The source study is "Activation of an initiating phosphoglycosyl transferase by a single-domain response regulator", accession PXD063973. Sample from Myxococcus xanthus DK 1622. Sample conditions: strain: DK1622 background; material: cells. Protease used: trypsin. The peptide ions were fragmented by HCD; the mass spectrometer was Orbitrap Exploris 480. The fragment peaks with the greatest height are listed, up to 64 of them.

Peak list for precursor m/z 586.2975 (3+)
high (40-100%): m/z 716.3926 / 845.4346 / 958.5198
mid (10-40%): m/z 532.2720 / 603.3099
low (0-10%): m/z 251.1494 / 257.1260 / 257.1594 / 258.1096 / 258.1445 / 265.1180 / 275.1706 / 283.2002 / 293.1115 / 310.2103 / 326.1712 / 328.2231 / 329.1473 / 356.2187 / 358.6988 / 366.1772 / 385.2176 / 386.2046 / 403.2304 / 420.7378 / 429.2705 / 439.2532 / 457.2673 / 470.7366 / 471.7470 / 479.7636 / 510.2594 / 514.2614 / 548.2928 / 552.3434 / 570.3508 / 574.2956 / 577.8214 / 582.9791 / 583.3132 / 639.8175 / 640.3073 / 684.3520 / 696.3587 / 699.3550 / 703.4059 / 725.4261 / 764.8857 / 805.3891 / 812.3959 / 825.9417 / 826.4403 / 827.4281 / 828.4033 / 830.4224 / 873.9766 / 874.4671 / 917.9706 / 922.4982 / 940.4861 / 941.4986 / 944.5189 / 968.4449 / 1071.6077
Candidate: DIHLMGYSHGGLITSR
Certainty: fairly high
Modified residues: none
Cleavages seen: 6 of 15
From protein: DUF676 domain-containing protein (MXAN_3283, Q1D791)
Location: 186-201
Protein's organism: Myxococcus xanthus
Neutral mass: 1755.871 Da
Peak annotations: 366.18: b3 | 420.74: y8^2 | 510.26: y14^3 | 574.30: y11^2 | 639.82: y12^2 | 696.36: y13^2 | 703.41: y7 | 764.89: y14^2
Apparently also in the isolation window: TILELAEQQK [z=2] - 275.17: y2 | 328.22: b3 | 403.23: y3 | 457.27: b4 | 532.27: y4 | 570.35: b5 | 603.31: y5 | 716.39: y6 | 845.43: y7 | 958.52: y8 | 1071.61: y9